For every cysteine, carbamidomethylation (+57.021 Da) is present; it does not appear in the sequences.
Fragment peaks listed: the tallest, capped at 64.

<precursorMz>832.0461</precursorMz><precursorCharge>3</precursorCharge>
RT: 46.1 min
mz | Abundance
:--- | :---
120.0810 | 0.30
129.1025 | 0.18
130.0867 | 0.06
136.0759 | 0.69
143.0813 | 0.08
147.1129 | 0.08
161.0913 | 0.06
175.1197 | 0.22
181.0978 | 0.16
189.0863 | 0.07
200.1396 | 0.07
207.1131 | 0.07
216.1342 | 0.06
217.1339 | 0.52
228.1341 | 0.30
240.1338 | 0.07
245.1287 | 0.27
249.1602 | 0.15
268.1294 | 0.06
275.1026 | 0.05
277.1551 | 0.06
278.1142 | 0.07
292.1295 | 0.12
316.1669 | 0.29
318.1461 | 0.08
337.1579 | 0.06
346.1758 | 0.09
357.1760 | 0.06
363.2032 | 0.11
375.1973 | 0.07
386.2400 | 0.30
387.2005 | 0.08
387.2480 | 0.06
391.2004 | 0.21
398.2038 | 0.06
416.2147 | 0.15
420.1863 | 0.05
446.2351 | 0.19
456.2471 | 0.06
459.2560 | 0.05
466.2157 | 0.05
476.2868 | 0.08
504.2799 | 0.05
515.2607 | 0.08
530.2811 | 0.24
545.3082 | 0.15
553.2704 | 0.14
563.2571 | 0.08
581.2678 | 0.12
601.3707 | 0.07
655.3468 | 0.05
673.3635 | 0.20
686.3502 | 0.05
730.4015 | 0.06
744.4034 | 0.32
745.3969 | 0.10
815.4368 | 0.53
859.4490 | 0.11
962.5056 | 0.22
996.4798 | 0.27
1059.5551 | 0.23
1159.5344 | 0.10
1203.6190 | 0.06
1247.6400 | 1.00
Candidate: YQQMQNSM(+15.99)SSFSTVEESKPAAK
Chance of being right: 45%
Other contenders: YQQM(+15.99)QNSMSSFSTVEESKPAAK (prob. 45%)
Same sequence; the site is what is uncertain.
From protein: Cell division protein FtsZ (ftsZ, B4F106) | Measured neutral mass: 2493.116 Da
Peak assignments (top candidate):
| m/z | ion |
|---|---|
| 120.0810 | Imm-F |
| 129.1025 | y1-H2O |
| 130.0867 | y1-NH3 |
| 136.0759 | Imm-Y |
| 147.1129 | y1 |
| 200.1396 | y2-H2O |
| 240.1338 | internal PAA |
| 249.1602 | y5-NH3^2 |
| 275.1026 | b2-NH3 |
| 292.1295 | b2 |
| 386.2400 | y4 |
| 420.1863 | b3 |
| 530.2811 | y10^2 |
| 601.3707 | y6 |
| 730.4015 | y7 |
| 859.4490 | y8 |
| 1059.5551 | y10 |

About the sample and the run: Species in the dataset: Candida albicans and Proteus mirabilis HI4320. The enzyme used for digestion was trypsin. Note that the instrument was Q Exactive HF.